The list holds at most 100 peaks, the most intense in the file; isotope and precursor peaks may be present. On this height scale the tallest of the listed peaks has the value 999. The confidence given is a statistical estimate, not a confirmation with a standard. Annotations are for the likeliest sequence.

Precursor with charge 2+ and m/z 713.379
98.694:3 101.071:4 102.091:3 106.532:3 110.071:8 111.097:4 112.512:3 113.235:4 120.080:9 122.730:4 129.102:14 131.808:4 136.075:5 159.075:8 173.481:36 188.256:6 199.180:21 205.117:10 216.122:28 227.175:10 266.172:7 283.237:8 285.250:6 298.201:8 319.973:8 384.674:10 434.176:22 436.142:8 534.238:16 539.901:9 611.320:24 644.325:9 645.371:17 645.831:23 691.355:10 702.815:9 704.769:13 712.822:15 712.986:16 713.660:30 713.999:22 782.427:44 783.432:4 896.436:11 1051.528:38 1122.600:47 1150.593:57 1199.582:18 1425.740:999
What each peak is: 205.117 [y2 +SV] | 644.325 [y7] | 1199.582 [y11] | 227.175 [b2 +LL] | 645.371 [b5 +FDR] | 782.427 [b6 +H] | 1051.528 [b9 +PDG] | 1150.593 [b10 +V] | 611.320 [b11²⁺ +A] | 645.831 [b12-H2O²⁺] | 199.180 [a2] | 1122.600 [a10] | 1425.740 [parent] | 110.071 [immonium H] | 120.080 [immonium F] | 783.432 [b6 iso1]
Proposed sequence: LLFDRHPDGVASV
Assignment confidence: very strong
Competing matches: nothing close
Molecular formula: C64H100N18O19
Calculated monoisotopic mass: 1424.7412 Da
Share of listed intensity explained: 79%
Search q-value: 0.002
Species: Homo sapiens
Order not shown by the fragments: F3-R5, P7-G9, S12-V13

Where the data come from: Sampled organism(s): Homo sapiens. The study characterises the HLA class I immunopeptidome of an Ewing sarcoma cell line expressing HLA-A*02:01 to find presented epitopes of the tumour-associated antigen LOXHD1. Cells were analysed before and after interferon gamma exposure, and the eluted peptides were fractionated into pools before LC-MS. Conditions of this sample: run type: fraction series; strain: SK-N-MC expressing HLA-A*02:01; material: cells; health: Ewing sarcoma; treatment: untreated; extract: HLA class I peptides (bb7.2 immunoprecipitation); fraction: 3. The spectra come from peptides that were not subjected to protease digestion. Analysis was carried out on Orbitrap Fusion.